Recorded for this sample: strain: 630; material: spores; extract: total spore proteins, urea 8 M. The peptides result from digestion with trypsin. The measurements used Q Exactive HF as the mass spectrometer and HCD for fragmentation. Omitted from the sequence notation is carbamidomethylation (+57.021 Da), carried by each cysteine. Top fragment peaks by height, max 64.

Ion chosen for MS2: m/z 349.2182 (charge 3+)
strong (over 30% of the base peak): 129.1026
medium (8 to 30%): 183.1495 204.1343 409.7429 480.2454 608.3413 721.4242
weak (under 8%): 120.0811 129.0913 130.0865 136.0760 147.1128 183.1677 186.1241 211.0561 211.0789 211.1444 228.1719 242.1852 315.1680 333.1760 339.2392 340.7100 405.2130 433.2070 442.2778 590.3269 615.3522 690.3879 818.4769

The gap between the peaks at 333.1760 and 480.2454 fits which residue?
Observed difference: 147.0694. Matching residue: phenylalanine (F). Residue mass: 147.0684.

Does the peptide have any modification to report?
No modifications to list.

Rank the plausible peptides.
VKPIKFEGK
Estimated confidence: confident

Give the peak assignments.
- 147.11: y1 +K
- 204.13: y2 +G
- 333.18: y3 +E
- 480.25: y4 +F
- 608.34: y5 +K
- 721.42: y6 +I
- 818.48: y7 +P
- 409.74: y7++
- 228.17: b2 +VK
- 129.10: y1-H2O
- 130.09: y1-NH3
- 186.12: y2-H2O
- 315.17: y3-H2O
- 590.33: y5-H2O
- 211.14: b2-NH3
- 242.19: internal-IK
- 339.24: internal-KPI
- 405.21: internal-KFE
- 615.35: internal-PIKFE
- 120.08: imm(F)

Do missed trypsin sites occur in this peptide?
Cleavage did not occur after K5; the total is 1.